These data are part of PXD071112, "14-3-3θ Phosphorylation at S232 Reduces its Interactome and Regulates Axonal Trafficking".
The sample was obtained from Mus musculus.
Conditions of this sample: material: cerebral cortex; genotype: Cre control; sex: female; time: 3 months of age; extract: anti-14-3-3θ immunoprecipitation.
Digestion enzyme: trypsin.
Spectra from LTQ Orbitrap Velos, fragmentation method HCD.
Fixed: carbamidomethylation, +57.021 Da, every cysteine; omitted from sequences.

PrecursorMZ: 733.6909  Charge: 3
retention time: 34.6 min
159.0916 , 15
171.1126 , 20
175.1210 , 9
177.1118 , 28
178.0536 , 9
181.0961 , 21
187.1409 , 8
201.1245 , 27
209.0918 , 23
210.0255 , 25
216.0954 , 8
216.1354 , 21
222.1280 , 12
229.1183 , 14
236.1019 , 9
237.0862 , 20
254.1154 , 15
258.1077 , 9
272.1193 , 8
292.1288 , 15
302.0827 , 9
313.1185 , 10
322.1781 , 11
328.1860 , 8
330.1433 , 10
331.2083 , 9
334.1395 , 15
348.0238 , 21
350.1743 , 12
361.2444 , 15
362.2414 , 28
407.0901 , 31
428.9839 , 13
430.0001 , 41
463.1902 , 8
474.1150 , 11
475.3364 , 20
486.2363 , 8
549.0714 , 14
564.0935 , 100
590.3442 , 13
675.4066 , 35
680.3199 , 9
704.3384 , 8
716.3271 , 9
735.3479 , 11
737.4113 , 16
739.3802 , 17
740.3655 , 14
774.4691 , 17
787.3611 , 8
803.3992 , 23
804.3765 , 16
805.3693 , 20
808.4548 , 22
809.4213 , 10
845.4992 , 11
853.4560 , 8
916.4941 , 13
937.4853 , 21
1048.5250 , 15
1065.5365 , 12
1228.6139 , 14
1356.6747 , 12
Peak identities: 362.2414 = y3; 590.3442 = y5; 737.4113 = y6; 808.4548 = y7; 937.4853 = y8; 1065.5365 = y9; 1228.6139 = y10; 1356.6747 = y12; 272.1193 = b2; 1048.5250 = y9-NH3; 254.1154 = b2-H2O
Possible identities:
1. (ac)-QTIENSQGAYQEAFDISKK	90%
PTMs: acetylation on the N-terminus; Elemental formula: C95H147N25O35; Theoretical neutral mass: 2198.0491 Da; Share of listed intensity explained: 16%; Bonds covered: 9 of 18; Observed mass: 2198.051 Da; Residues whose order the peaks leave open: Q1-T2, I3-Q7, G8-A9, D15-I16, S17-K19